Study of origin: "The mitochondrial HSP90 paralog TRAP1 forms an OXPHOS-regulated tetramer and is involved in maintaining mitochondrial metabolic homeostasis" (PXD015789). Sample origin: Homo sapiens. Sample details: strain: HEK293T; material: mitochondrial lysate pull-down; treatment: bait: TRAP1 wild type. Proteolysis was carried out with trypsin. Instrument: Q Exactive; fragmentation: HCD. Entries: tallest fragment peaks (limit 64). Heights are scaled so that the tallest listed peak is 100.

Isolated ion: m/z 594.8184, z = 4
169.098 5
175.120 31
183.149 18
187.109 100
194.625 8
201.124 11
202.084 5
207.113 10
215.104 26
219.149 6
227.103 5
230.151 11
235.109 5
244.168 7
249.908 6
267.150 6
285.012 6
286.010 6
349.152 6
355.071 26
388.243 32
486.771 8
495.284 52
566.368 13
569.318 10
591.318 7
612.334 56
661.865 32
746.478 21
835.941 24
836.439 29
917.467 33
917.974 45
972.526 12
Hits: {"DVVTKYSNFVSFPLYLN(deam)GRR": 0.90}
Modifications: deamidation on N17
Error: +7.2 ppm
Intensity explained: 79%
Stretches of unproven order: D1-V2, V3-K5, S7-F9, S11-F12, P13-N17, G18-R19
Fragment annotation: {"a2": 187.11, "y10++": 612.33, "y8++": 495.28, "y15++ isotope": 917.97, "y15++": 917.47, "y11++": 661.87, "y3": 388.24, "y1": 175.12, "y14++ isotope": 836.44, "b2": 215.10, "y14++": 835.94, "y8-NH3": 972.53, "internal TK": 230.15, "internal VT": 201.12, "internal SF-CO": 207.11, "y3++": 194.63, "y8-NH3++": 486.77, "internal SNF": 349.15, "internal SF": 235.11, "internal SN": 202.08}